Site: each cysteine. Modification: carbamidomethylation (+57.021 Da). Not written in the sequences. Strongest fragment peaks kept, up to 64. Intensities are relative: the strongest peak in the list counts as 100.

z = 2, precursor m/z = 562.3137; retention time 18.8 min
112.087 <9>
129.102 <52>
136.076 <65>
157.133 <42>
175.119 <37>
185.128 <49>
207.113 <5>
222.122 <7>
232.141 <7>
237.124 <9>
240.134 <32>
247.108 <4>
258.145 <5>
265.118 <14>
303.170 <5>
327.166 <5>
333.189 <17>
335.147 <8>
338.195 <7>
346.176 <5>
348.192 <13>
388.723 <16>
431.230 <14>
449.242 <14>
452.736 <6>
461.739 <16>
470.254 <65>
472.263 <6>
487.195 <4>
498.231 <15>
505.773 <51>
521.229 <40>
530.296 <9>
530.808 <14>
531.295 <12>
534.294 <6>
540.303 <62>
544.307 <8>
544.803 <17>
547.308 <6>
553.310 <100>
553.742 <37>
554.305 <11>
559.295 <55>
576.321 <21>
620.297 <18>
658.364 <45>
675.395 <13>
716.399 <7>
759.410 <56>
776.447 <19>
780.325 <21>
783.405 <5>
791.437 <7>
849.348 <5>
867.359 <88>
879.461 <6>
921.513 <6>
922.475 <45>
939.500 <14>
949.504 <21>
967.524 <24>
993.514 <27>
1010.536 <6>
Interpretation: LAYTVSRTGR 0.99
Elemental formula: C48H82N16O15; Mass error: -1.5 ppm; Explained intensity: 61%
Annotation: y_1 (175.12); y_2 (232.14); y_3 (333.19); y_5 (576.32); y_6 (675.40); y_6^2 (338.20); y_7^2 (388.72); y_8 (939.50); y_8^2 (470.25); y_9 (1010.54); y_9^2 (505.77); b_2 (185.13); b_3 (348.19); b_4 (449.24); b_7 (791.44); b_9 (949.50); y_4-17 (472.26); y_5-17 (559.30); y_6-17 (658.36); y_7-17 (759.41); y_8-17 (922.48); y_8-17^2 (461.74); y_9-17 (993.51); b_4-18 (431.23); b_5-18 (530.30); a_2 (157.13); a_9 (921.51); parent-18^2 (553.31); int(YT-28) (237.12); int(YT-18) (247.11); int(YT) (265.12); R-17 immonium (112.09); Y immonium (136.08)

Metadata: Experimental condition: run type: standard. The technique used to fragment the peptides was HCD. Origin: chemical peptide synthesis.